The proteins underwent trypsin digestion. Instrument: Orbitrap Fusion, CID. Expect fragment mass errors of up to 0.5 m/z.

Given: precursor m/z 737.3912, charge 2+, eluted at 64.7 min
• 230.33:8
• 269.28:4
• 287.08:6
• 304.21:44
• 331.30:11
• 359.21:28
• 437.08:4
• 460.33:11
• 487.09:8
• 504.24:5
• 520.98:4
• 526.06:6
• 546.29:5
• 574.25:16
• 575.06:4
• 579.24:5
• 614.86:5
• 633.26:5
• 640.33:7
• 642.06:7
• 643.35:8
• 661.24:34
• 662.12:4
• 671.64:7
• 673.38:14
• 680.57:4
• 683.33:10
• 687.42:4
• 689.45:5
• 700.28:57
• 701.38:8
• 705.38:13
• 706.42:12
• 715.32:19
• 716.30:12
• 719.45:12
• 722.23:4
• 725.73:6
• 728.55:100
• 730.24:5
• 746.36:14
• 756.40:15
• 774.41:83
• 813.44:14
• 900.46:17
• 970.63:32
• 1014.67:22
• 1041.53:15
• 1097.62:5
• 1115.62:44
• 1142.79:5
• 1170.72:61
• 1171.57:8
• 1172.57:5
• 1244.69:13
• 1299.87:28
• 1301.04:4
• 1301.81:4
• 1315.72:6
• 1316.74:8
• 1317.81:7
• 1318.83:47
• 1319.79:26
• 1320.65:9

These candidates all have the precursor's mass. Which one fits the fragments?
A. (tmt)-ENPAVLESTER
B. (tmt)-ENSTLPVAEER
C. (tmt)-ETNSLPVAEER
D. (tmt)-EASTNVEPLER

C - (tmt)-ETNSLPVAEER. Matched b and y ion counts: 5 for A, 12 for B, 16 for C and 6 for D.

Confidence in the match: confident
Fragment ions:
| m/z | ion |
|---|---|
| 287.08 | y2-NH3 |
| 304.21 | y2 |
| 331.30 | a1 |
| 359.21 | b1 |
| 460.33 | b2 |
| 487.09 | y4-NH3 |
| 504.24 | y4 |
| 546.29 | a3 |
| 574.25 | b3 |
| 575.06 | b3+i |
| 633.26 | a4 |
| 643.35 | b4-H2O |
| 661.24 | b4 |
| 662.12 | b4+i |
| 683.33 | y6-NH3 |
| 700.28 | y6 |
| 701.38 | y6+i |
| 728.55 | prec-H2O²⁺ |
| 746.36 | a5 |
| 756.40 | b5-H2O |
| 774.41 | b5 |
| 813.44 | y7 |
| 900.46 | y8 |
| 970.63 | b7 |
| 1014.67 | y9 |
| 1041.53 | b8 |
| 1097.62 | y10-H2O |
| 1115.62 | y10 |
| 1170.72 | b9 |
| 1171.57 | b9+i |
| 1299.87 | b10 |
| 1301.04 | b10+i |